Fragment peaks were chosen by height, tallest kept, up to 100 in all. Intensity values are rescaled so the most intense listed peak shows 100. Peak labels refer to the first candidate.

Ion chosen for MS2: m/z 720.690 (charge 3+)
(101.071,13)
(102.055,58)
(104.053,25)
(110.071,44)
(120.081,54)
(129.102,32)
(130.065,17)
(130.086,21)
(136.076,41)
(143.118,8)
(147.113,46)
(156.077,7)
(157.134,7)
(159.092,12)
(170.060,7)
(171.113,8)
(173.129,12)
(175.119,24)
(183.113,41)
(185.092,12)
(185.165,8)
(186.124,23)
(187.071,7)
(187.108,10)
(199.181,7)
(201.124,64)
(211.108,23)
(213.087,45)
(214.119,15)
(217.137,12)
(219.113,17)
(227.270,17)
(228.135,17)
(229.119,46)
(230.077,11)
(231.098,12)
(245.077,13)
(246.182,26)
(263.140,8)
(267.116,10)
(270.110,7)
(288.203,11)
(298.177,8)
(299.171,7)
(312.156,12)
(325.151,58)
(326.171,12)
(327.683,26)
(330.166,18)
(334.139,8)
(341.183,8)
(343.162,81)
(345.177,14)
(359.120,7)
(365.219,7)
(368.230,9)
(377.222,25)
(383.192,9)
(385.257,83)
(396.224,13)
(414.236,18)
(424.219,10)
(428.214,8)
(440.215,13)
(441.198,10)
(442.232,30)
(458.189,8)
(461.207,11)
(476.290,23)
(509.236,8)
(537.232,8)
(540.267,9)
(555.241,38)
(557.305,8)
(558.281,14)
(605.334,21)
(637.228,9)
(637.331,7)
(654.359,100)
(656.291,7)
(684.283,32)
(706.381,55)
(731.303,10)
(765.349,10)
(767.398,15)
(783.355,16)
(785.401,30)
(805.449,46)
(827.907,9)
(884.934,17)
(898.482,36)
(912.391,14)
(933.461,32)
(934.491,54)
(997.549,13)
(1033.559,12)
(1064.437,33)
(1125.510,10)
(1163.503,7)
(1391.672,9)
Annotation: y1 +R 175.119 | y2 +L 288.203 | y3 +P 385.257 | y5 +GD 557.305 | y6 +P 654.359 | y6²⁺ 327.683 | y7 +M 785.401 | y8 +L 898.482 | y9 +V 997.549 | b2 +IN 228.135 | b3 +A 299.171 | b4 +E 428.214 | b7 +MGD 731.303 | b10 +FAD 1064.437 | b11 +V 1163.503 | y3-NH3 368.230 | y6-NH3 637.331 | y13-H2O²⁺ 706.381 | b2-NH3 211.108 | internal PGD 270.110 | internal DPL 326.171 | internal DFA 334.139 | internal GDPL 383.192 | Imm-E 102.055 | Imm-M 104.053 | Imm-F 120.081
Sequences that fit:
#1 INAEMGDFADVVLMPGDPLR, 99%
PTMs: none | Explained intensity: 32% | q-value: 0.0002 | Observed mass: 2159.048 Da | Termini: one end was not made by the enzyme

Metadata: Proteins were proteolysed with trypsin. Fragmented by HCD.